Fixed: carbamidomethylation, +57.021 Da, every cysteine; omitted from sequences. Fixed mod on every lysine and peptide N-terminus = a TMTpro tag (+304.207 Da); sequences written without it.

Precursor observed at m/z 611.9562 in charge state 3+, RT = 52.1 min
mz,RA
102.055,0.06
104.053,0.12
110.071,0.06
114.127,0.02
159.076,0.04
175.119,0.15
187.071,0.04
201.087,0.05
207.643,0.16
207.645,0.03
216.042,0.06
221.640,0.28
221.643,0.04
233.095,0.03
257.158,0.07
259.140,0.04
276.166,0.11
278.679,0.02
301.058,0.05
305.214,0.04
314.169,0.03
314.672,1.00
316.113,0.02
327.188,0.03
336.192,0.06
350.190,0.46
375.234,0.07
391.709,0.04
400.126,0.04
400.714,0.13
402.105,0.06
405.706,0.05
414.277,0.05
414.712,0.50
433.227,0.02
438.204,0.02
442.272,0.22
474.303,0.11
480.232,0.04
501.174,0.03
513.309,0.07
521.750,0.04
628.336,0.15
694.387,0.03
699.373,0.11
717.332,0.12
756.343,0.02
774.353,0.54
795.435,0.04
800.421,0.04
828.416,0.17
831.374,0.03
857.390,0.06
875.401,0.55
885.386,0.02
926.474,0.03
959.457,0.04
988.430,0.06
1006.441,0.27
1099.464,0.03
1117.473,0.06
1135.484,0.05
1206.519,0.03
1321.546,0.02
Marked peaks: 102.055 [imm(E)], 104.053 [imm(M)], 110.071 [imm(H)], 159.076 [internal-TG], 175.119 [y1], 187.071 [internal-AD], 201.087 [internal-AE], 216.042 [imm(Y(ph))], 221.640 [b1²⁺], 233.095 [internal-MT], 257.158 [b2²⁺], 259.140 [y2-NH3], 276.166 [y2], 301.058 [internal-GY(+79.97)], 305.214 [tag ion], 314.672 [b3²⁺], 316.113 [internal-DAE], 350.190 [b4²⁺], 375.234 [y3], 400.126 [internal-GY(+79.97)V], 402.105 [internal-TGY(+79.97)], 405.706 [b5-H2O²⁺], 414.277 [a1], 414.712 [b5²⁺], 438.204 [y7²⁺], 442.272 [b1], 474.303 [y4], 480.232 [b6²⁺], 501.174 [internal-TGY(+79.97)V], 513.309 [b2], 521.750 [b7-H2O²⁺], 628.336 [b3], 699.373 [b4], 717.332 [y5], 756.343 [y6-H2O], 774.353 [y6], 800.421 [a5], 828.416 [b5], 857.390 [y7-H2O], 875.401 [y7], 959.457 [b6], 988.430 [y8-H2O], 1006.441 [y8], 1117.473 [y9-H2O], 1135.484 [y9], 1206.519 [y10], 1321.546 [y11]
First choice: HADAEMTGY(+79.97)VVTR
Certainty: 99%
Runners-up: nothing close
Modified residues: phosphorylation on Y9
Molecular formula: C69[13C]7H122N19[15N]2O27PS
Theoretical neutral mass: 1832.8453 Da
Error: +0.8 ppm
Backbone bonds with an ion: 12 of 12
From protein: Mitogen-activated protein kinase 13 (MAPK13, O15264)
Protein's organism: Homo sapiens

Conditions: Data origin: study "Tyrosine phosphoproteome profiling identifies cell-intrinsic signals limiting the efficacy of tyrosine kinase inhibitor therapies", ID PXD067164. In terms of species, the sample is from Homo sapiens. Conditions of this sample: material: cultured cancer cells; medium: RPMI-1640 with 10% FBS; extract: phosphotyrosine peptide immunoprecipitation then Fe-NTA enrichment. Digest: trypsin. Acquisition details: instrument Orbitrap Exploris 480, fragmentation HCD.